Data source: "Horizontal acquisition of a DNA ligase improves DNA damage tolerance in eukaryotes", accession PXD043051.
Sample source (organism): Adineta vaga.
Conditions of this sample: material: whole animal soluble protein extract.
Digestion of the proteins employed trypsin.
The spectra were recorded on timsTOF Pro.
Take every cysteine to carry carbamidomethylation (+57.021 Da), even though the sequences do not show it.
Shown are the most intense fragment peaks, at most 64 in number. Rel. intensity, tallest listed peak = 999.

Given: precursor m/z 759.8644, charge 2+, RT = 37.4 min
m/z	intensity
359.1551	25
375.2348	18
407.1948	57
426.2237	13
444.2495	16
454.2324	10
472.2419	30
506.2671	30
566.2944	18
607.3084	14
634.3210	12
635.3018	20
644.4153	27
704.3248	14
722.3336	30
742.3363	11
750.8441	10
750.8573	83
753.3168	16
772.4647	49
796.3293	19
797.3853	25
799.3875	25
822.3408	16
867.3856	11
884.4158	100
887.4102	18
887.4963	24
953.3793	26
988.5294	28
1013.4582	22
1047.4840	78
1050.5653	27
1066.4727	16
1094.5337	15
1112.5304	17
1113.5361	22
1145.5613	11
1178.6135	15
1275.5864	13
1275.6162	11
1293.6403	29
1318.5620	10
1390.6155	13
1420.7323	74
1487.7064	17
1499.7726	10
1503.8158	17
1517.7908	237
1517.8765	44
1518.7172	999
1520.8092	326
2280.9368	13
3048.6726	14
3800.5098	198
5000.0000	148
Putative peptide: KDDLYSYQVMEK (high)
Elemental formula: C67H103N15O23S | Calculated mass: 1517.7072 Da | Mass error: +4.6 ppm | Share of listed intensity explained: 51% | Bonds covered: 9 of 11
Fragment annotation: 1518.7172 = parent+ | 884.4158 = y7+ | 750.8573 = parent-H2O++ | 1047.4840 = y8+ | 407.1948 = y3+ | 722.3336 = b6+ | 472.2419 = b4+ | 506.2671 = y4+ | 359.1551 = b3+ | 797.3853 = y6+ | 1013.4582 = b8+ | 1113.5361 = b9+ iso1 | 635.3018 = b5+ | 1112.5304 = b9+ | 704.3248 = b6-H2O+ | 607.3084 = a5+ | 1390.6155 = y11+ | 1275.5864 = y10+ | 634.3210 = y5+ | 867.3856 = b7-H2O+ | 454.2324 = b4-H2O+